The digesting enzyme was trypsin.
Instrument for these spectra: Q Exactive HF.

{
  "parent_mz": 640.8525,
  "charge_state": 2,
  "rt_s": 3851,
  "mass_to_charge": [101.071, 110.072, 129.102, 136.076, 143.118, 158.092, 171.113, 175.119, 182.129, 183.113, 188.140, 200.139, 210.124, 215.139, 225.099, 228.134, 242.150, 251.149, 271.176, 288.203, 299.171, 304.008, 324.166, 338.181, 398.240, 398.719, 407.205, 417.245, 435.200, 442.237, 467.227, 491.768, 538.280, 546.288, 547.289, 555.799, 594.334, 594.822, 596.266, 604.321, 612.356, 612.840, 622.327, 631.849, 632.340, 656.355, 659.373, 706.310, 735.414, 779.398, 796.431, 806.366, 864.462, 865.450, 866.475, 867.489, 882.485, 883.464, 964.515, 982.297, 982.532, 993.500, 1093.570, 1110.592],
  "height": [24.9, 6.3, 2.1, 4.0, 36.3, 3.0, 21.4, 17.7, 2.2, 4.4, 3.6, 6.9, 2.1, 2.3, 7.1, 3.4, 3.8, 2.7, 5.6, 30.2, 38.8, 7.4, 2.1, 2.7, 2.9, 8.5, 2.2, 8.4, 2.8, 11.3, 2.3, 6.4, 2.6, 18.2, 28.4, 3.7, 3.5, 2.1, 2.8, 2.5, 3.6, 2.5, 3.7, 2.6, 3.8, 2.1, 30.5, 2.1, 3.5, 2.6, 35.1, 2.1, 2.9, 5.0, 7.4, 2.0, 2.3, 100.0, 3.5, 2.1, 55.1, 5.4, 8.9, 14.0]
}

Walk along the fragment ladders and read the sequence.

Converting the precursor at m/z 640.8525 (2+) to neutral mass gives 1279.690 Da.

The y series is read from the C-terminus and starts from water plus a proton (19.018):
y1 175.119: +156.101 = R
y2 288.203: +113.084 = L/I
y3 417.245: +129.042 = E
y4 546.288: +129.043 = E
y5 659.373: +113.085 = L/I
y6 796.431: +137.058 = H
y7 883.464: +87.033 = S
y8 982.532: +99.068 = V
y9 1110.592: +128.060 = Q
Difference between MH+ and the last y ion: 170.11 = a gap that could be A + V, or G + L/I

b ions in order from the N-terminus, measured from a proton (1.007):
b2 171.113: +170.106 = a gap that could be A + V, or G + L/I
b3 299.171: +128.058 = Q
b4 398.240: +99.069 = V
b6 622.327: +224.087 = a gap that could be H + S
b7 735.414: +113.087 = L/I
b8 864.462: +129.048 = E
b9 993.500: +129.038 = E
From the last b ion to the whole peptide (MH+, less water): 269.19 = a gap that could be L/I + R

Result: {170.106}QVSHLEELR, incomplete where a mass is shown. L is written for L/I.

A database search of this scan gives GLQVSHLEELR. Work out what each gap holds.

170.106: GL, 170.106 by calculation
Peptide mass: 1279.688 Da (calculated).

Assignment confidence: very high
Ions assigned: immonium Q = 101.071 | immonium H = 110.072 | a2 = 143.118 | y1-17 = 158.092 | b2 = 171.113 | y1 = 175.119 | int QV-28 = 200.139 | int SH = 225.099 | int QV = 228.134 | int LQ = 242.150 | int HL = 251.149 | a3 = 271.176 | y2 = 288.203 | b3 = 299.171 | int VSH = 324.166 | int SHL = 338.181 | b4 = 398.240 | y6^2+ = 398.719 | y3 = 417.245 | y7^2+ = 442.237 | int SHLE = 467.227 | y8^2+ = 491.768 | y4 = 546.288 | y9-17^2+ = 547.289 | y9^2+ = 555.799 | a6 = 594.334 | b6-18 = 604.321 | b6 = 622.327 | precursor-18^2+ = 631.849 | precursor-17^2+ = 632.340 | y5 = 659.373 | b7 = 735.414 | y6-17 = 779.398 | y6 = 796.431 | b8 = 864.462 | y7-18 = 865.450 | y7 = 883.464 | y8-18 = 964.515 | y8 = 982.532 | b9 = 993.500 | y9-17 = 1093.570 | y9 = 1110.592